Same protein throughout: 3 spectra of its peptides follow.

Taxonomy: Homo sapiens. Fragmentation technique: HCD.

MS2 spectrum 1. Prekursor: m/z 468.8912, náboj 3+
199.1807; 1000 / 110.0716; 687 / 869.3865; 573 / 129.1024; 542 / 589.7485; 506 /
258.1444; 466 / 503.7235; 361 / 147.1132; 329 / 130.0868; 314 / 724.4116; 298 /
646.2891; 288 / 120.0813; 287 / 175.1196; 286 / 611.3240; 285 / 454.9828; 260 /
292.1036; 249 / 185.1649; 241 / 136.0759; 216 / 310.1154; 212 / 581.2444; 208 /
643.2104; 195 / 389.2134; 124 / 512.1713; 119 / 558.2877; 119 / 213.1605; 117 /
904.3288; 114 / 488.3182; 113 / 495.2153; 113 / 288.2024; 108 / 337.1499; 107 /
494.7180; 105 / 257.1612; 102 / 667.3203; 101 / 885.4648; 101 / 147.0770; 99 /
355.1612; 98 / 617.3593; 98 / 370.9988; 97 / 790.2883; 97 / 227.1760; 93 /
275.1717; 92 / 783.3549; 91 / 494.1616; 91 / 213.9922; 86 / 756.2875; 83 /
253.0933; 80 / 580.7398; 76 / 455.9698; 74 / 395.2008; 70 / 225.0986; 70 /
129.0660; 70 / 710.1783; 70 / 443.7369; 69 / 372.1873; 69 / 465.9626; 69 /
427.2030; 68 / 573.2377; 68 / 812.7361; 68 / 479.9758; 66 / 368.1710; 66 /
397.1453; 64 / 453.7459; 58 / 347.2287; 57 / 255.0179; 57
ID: LIGDHSDMFNQK (prob. 0.99)
Identified fragments: 110.0716 -> H immonium | 120.0813 -> F immonium | 129.1024 -> y1-H2O | 130.0868 -> y1-NH3 | 147.1132 -> y1 | 199.1807 -> a2 | 225.0986 -> int HS | 227.1760 -> b2 | 253.0933 -> int DH | 257.1612 -> y2-H2O | 258.1444 -> y2-NH3 | 275.1717 -> y2 | 310.1154 -> int GDH | 372.1873 -> y3-NH3 | 389.2134 -> y3 | 397.1453 -> int GDHS | 494.7180 -> y8-H2O++ | 495.2153 -> y8-NH3++ | 503.7235 -> y8++ | 580.7398 -> y10-H2O++ | 581.2444 -> y10-NH3++ | 589.7485 -> y10++ | 646.2891 -> y11++ | 667.3203 -> y5 | 869.3865 -> b8

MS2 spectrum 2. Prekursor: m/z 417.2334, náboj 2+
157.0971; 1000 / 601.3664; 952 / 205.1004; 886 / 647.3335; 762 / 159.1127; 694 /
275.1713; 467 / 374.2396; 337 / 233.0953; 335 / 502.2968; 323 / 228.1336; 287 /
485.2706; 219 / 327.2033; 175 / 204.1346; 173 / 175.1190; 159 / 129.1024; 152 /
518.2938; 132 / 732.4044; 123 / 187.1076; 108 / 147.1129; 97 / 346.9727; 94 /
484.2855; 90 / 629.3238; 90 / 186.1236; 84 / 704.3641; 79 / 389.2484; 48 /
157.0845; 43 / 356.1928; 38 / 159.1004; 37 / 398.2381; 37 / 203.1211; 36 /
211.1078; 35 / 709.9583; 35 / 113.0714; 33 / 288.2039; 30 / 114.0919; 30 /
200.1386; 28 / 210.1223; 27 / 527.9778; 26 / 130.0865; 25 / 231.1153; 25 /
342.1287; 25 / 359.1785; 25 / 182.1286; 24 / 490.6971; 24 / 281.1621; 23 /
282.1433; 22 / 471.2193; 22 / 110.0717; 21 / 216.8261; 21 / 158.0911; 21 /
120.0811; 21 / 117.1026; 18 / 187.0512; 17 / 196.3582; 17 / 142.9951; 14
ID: TMVQVAGK (prob. 0.90)
Identified fragments: 129.1024 -> y1-H2O | 130.0865 -> y1-NH3 | 147.1129 -> y1 | 186.1236 -> y2-H2O | 187.1076 -> y2-NH3 | 200.1386 -> int VQ-CO | 203.1211 -> int MV-CO | 204.1346 -> y2 | 205.1004 -> a2 | 228.1336 -> int VQ | 231.1153 -> int MV | 233.0953 -> b2 | 275.1713 -> y3 | 327.2033 -> int VQV | 356.1928 -> int QVAG | 374.2396 -> y4 | 398.2381 -> int VQVA | 485.2706 -> y5-NH3 | 502.2968 -> y5 | 601.3664 -> y6 | 732.4044 -> y7

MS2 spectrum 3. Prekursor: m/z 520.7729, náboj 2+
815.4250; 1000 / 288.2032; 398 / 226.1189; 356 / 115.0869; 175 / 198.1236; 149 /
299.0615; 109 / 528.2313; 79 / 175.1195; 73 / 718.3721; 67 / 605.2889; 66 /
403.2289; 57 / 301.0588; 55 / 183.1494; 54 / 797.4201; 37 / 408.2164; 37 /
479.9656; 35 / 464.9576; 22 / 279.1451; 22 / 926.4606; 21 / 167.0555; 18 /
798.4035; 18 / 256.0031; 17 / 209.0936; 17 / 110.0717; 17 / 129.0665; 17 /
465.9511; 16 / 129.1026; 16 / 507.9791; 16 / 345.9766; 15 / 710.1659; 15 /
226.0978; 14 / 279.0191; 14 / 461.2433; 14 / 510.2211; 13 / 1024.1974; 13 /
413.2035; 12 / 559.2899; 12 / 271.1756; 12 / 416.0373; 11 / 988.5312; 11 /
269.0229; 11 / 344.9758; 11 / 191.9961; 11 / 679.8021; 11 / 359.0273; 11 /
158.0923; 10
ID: PQPLSDDIR (prob. 0.99)
Identified fragments: 158.0923 -> y1-NH3 | 175.1195 -> y1 | 198.1236 -> a2 | 209.0936 -> b2-NH3 | 226.1189 -> b2 | 271.1756 -> y2-NH3 | 288.2032 -> y2 | 403.2289 -> y3 | 408.2164 -> y7++ | 413.2035 -> int PLSD | 528.2313 -> int PLSDD | 605.2889 -> y5 | 718.3721 -> y6 | 797.4201 -> y7-H2O | 798.4035 -> y7-NH3 | 815.4250 -> y7 | 926.4606 -> y8-NH3

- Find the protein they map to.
  Glucokinase regulatory protein (GCKR, Q14397).

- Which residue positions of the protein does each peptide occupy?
  TMVQVAGK (82-89), LIGDHSDMFNQK (364-375), PQPLSDDIR (545-553).

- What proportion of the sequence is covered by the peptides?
  Covered: 29 of 625 residues = 5%.